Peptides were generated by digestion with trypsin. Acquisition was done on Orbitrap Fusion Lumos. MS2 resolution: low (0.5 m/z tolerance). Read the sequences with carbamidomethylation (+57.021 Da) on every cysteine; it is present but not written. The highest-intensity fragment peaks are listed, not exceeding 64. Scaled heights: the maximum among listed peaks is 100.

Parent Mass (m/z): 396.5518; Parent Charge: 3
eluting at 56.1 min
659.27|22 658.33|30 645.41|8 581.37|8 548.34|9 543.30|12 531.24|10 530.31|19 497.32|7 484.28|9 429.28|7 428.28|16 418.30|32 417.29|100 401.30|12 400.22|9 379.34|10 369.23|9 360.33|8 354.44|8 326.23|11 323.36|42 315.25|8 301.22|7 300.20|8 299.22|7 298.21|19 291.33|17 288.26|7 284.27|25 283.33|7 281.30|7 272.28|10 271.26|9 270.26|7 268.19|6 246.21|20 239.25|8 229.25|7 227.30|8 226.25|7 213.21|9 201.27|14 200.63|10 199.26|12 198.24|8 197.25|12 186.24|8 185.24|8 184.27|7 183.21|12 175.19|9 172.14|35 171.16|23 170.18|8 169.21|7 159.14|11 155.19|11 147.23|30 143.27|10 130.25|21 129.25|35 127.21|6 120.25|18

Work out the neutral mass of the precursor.
Neutral mass: 1186.634 Da; formula: (m/z − 1.00728) × 3.

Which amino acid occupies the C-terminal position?
That is lysine (K).

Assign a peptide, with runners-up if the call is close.
- KWLDDLGNVK (99%)

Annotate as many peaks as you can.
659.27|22 [n/a] 658.33|30 [b5] 645.41|8 [y6] 581.37|8 [n/a] 548.34|9 [n/a] 543.30|12 [b4] 531.24|10 [n/a] 530.31|19 [y5 or y9++] 497.32|7 [n/a] 484.28|9 [n/a] 429.28|7 [n/a] 428.28|16 [b3] 418.30|32 [y4 M+1] 417.29|100 [y4] 401.30|12 [n/a] 400.22|9 [y4-NH3 or a3] 379.34|10 [n/a] 369.23|9 [n/a] 360.33|8 [y3] 354.44|8 [n/a] 326.23|11 [n/a] 323.36|42 [y6++] 315.25|8 [b2] 301.22|7 [n/a] 300.20|8 [n/a] 299.22|7 [n/a] 298.21|19 [b2-NH3] 291.33|17 [n/a] 288.26|7 [n/a] 284.27|25 [n/a] 283.33|7 [n/a] 281.30|7 [n/a] 272.28|10 [b4++] 271.26|9 [n/a] 270.26|7 [n/a] 268.19|6 [n/a] 246.21|20 [y2] 239.25|8 [n/a] 229.25|7 [y2-NH3] 227.30|8 [n/a] 226.25|7 [n/a] 213.21|9 [n/a] 201.27|14 [n/a] 200.63|10 [n/a] 199.26|12 [n/a] 198.24|8 [n/a] 197.25|12 [n/a] 186.24|8 [n/a] 185.24|8 [n/a] 184.27|7 [n/a] 183.21|12 [n/a] 175.19|9 [n/a] 172.14|35 [n/a] 171.16|23 [n/a] 170.18|8 [n/a] 169.21|7 [n/a] 159.14|11 [imm. W] 155.19|11 [n/a] 147.23|30 [y1] 143.27|10 [n/a] 130.25|21 [n/a] 129.25|35 [n/a] 127.21|6 [n/a] 120.25|18 [n/a]

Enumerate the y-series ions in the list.
y1, y2, y3, y4 and y6.

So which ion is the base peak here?
The peak at m/z 417.29 comes from y4, that is, the last 4 residues (GNVK), charge 1+.

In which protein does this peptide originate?
Putative endodeoxyribonuclease (SPN3US_0206, G5DEU9), residues 109 to 118.

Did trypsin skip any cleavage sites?
Missed cleavages: 1; C-terminal to K1.